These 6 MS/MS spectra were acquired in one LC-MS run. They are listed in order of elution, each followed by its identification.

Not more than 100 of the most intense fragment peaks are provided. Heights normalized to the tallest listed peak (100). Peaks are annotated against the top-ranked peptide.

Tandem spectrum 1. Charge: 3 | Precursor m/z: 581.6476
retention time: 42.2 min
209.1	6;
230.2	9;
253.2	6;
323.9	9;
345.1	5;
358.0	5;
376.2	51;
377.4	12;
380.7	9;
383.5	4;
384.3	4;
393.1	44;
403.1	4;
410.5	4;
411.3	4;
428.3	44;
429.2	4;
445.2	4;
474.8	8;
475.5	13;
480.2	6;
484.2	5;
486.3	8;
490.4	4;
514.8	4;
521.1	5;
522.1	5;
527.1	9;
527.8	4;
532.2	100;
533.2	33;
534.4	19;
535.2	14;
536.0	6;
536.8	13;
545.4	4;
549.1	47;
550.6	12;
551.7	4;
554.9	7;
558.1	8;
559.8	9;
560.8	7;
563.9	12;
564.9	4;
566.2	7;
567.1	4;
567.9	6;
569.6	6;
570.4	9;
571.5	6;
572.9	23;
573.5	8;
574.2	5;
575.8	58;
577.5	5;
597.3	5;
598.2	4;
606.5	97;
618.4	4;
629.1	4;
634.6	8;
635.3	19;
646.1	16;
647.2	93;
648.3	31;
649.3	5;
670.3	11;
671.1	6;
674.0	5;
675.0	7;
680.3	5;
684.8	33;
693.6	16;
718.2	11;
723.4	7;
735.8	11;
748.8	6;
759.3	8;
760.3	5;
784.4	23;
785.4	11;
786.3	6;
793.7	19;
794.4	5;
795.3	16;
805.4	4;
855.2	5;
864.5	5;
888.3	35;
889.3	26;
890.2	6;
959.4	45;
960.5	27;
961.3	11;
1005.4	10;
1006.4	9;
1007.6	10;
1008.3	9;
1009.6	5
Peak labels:
* 376.2 = y1 +K[TMT6plex]
* 532.2 = y3 +GV
* 647.2 = y4 +D
* 784.4 = y5 +H
* 428.3 = y6++ +A
* 486.3 = b3 +[TMT6plex]-QGA
* 759.3 = b5 +C[Carbamidomethyl]L
* 888.3 = b6 +E
* 959.4 = b7 +A
* 606.5 = b9++ +HD
* 635.3 = b10++ +G
* 684.8 = b11++ +V
* 549.1 = y8++ or b8++
* 575.8 = precursor-H2O+++
* 377.4 = y1 isotope
* 533.2 = y3 isotope
* 648.3 = y4 isotope
* 760.3 = b5 isotope
* 785.4 = y5 isotope
* 889.3 = b6 isotope
* 960.5 = b7 isotope
ID: [TMT6plex]-QGAC[Carbamidomethyl]LEAHDGVK[TMT6plex]
Confidence: very strong, 99%
Calculated monoisotopic mass: 1741.9187 Da

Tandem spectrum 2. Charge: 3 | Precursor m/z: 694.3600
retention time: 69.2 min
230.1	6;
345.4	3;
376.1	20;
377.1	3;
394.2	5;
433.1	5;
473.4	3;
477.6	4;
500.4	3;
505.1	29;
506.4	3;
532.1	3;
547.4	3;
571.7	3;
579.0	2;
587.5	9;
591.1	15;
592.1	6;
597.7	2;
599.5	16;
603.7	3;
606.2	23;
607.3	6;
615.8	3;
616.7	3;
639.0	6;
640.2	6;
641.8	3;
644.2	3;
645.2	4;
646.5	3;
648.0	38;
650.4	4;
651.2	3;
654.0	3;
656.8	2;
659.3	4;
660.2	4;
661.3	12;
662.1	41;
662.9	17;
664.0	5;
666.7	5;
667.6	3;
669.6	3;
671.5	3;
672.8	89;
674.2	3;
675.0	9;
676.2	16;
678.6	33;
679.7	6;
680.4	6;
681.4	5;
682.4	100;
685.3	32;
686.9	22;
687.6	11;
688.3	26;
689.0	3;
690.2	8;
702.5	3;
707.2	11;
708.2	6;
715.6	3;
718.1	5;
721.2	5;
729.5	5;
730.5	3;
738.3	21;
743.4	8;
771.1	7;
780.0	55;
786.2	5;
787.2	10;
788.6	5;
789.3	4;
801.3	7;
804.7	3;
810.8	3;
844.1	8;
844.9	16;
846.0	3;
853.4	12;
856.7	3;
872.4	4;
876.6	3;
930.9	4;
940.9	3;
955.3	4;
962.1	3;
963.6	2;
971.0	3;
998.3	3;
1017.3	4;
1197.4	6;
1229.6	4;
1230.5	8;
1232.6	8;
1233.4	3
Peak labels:
* 376.1 = y1 +K[TMT6plex]
* 505.1 = y2 +E
* 606.2 = y3 +T
* 707.2 = y4 +T
* 1197.4 = y8
* 599.5 = y8++
* 648.0 = y9++ +P
* 591.1 = b3 +[TMT6plex]-SNC[Carbamidomethyl]
* 690.2 = b4 +V
* 787.2 = b5 +P
* 738.3 = b11++
* 853.4 = b13++ +TE
* 678.6 = b10-H2O++
* 780.0 = b12-H2O++
* 377.1 = y1 isotope
* 592.1 = b3 isotope
* 607.3 = y3 isotope
* 708.2 = y4 isotope
ID: [TMT6plex]-SNC[Carbamidomethyl]VPPPETYTTEK[TMT6plex]
Confidence: very strong, 99%
Calculated monoisotopic mass: 2080.0553 Da

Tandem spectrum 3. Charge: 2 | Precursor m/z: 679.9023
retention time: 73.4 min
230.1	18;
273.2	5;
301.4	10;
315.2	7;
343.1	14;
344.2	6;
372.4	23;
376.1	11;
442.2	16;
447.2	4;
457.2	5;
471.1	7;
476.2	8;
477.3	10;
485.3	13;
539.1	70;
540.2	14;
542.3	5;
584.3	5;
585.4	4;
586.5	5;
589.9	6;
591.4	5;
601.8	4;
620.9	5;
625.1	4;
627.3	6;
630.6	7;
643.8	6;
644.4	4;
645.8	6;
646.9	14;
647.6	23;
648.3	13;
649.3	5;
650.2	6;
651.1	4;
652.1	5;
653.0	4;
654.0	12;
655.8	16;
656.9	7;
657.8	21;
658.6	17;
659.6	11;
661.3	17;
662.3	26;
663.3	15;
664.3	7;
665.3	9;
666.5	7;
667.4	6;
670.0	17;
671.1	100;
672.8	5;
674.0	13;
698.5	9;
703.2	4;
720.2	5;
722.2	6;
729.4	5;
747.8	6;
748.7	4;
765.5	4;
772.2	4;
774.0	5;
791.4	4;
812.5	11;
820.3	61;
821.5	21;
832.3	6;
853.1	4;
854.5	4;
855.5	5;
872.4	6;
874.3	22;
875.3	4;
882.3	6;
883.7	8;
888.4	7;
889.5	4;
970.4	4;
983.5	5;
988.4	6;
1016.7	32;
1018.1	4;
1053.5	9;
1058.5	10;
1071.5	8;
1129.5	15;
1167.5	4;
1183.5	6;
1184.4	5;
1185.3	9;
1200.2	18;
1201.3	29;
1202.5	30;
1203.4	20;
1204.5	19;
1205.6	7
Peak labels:
* 476.2 = y4
* 661.3 = y6 +NA
* 888.4 = y8 +NL
* 1016.7 = y9 +Q
* 343.1 = b1 +[TMT6plex]-I
* 471.1 = b2 +Q
* 698.5 = b4 +NL
* 812.5 = b5 +N
* 970.4 = b7 +AS
* 1071.5 = b8 +T
* 1053.5 = b8-H2O
* 315.2 = a1
* 671.1 = precursor-H2O++
* 889.5 = y8 isotope
ID: [TMT6plex]-IQNLNASTIR
Confidence: very strong, 99%
Calculated monoisotopic mass: 1357.7881 Da

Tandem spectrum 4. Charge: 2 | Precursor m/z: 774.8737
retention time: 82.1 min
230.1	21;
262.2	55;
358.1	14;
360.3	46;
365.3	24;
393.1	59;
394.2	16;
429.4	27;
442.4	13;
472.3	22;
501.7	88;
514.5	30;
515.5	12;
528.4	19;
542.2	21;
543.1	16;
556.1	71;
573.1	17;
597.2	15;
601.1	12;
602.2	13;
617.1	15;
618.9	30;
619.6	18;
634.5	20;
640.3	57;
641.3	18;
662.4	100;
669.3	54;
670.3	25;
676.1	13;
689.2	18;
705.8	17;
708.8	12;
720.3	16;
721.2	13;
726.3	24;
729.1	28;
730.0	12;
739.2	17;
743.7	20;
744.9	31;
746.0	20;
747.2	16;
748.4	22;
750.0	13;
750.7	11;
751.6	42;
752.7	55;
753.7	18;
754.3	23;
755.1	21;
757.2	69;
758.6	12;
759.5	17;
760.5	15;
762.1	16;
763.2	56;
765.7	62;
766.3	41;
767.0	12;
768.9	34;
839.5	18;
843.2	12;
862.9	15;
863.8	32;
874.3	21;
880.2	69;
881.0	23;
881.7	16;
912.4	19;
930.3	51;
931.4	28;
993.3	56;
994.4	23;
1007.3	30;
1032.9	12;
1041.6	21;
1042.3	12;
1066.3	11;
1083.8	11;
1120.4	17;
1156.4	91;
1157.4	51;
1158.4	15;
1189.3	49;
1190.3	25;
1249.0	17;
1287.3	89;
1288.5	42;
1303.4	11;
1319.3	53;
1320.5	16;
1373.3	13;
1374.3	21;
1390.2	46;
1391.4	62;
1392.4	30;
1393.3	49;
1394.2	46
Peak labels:
* 880.2 = y7
* 993.3 = y8 +L
* 1156.4 = y9 +Y
* 393.1 = b1 +[TMT6plex]-Y
* 556.1 = b2 +Y
* 669.3 = b3 +L
* 930.3 = b5 +TC[Carbamidomethyl]
* 1287.3 = b8 +PME
* 762.1 = y6-NH3
* 765.7 = precursor-H2O++
* 394.2 = b1 isotope
* 670.3 = b3 isotope
* 881.0 = y7 isotope
* 931.4 = b5 isotope
* 994.4 = y8 isotope
* 1157.4 = y9 isotope
* 1288.5 = b8 isotope
ID: [TMT6plex]-YYLTC[Carbamidomethyl]PMESR
Confidence: very strong, 98%
Calculated monoisotopic mass: 1547.7315 Da

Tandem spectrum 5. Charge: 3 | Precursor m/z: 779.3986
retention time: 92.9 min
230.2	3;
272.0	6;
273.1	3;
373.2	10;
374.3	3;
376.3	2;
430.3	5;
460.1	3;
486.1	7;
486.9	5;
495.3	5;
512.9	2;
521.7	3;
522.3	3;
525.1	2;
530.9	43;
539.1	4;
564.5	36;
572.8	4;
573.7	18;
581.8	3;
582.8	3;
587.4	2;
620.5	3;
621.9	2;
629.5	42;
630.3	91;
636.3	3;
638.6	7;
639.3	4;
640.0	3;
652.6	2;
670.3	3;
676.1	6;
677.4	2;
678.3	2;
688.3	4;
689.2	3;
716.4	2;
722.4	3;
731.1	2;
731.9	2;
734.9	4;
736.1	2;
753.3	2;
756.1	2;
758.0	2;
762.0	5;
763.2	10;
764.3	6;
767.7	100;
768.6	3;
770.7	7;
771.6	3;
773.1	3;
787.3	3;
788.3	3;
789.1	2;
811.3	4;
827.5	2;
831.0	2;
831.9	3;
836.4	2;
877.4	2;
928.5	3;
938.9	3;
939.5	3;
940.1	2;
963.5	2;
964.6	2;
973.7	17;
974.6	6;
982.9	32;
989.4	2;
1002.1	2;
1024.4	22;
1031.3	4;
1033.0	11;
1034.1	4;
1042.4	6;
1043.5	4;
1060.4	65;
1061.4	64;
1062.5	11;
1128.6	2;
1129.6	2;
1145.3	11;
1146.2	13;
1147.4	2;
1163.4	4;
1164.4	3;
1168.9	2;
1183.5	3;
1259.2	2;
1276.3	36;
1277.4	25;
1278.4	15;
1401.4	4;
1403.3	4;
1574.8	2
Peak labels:
* 272.0 = y2 +PR
* 373.2 = y3 +T
* 460.1 = y4 +S
* 676.1 = y6 +DT
* 763.2 = y7 +S
* 1060.4 = y10 +PSI
* 530.9 = y10++
* 587.4 = y11++ +I
* 989.4 = b8
* 1163.4 = b10 +SS
* 1276.3 = b11 +I
* 787.3 = b14++ +PSI
* 938.9 = b17++ +SDT
* 982.9 = b18++ +S
* 1033.0 = b19++ +T
* 1145.3 = b10-H2O
* 629.5 = b11-H2O++
* 973.7 = b18-H2O++
* 573.7 = b10-H2O++ or b10-NH3++
* 1024.4 = b19-H2O++ or b19-NH3++
* 374.3 = y3 isotope
* 1164.4 = b10 isotope
* 1277.4 = b11 isotope
ID: [TMT6plex]-QGTGSLSESSIPSISDTSTPR
Confidence: very strong, 99%
Calculated monoisotopic mass: 2335.1706 Da

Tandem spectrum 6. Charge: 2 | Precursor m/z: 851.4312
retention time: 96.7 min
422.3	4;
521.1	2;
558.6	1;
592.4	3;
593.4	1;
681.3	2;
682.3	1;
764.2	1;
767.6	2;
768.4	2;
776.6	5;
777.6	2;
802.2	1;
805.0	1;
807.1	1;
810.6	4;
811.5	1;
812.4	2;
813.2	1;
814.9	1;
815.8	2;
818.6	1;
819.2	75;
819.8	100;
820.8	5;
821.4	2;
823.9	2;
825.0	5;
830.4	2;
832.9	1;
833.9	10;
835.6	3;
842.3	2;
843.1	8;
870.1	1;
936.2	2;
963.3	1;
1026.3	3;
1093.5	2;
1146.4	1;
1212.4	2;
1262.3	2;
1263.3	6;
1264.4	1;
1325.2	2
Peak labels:
* 825.0 = y7
* 1026.3 = y9 +NS
* 1212.4 = y11 +GE
* 842.3 = precursor-H2O++
* 843.1 = precursor-NH3++
ID: [TMT6plex]-M[Oxidation]IGENSGLVSYMR
Confidence: strong, 90%
Calculated monoisotopic mass: 1700.8429 Da

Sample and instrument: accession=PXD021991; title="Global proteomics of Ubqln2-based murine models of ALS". Species in the dataset: Homo sapiens and Mus musculus. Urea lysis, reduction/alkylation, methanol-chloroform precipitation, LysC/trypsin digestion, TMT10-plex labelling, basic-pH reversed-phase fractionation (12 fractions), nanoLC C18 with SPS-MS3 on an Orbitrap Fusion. The sample: material: hippocampus; tmt channels: Ubqln2 knockout and wild type littermates mixed; method: TMT10-plex SPS-MS3, Orbitrap Fusion; fraction: 11. Proteolysis: trypsin. Precursor fragmentation: CID. Fragment m/z values are accurate only to about 0.5.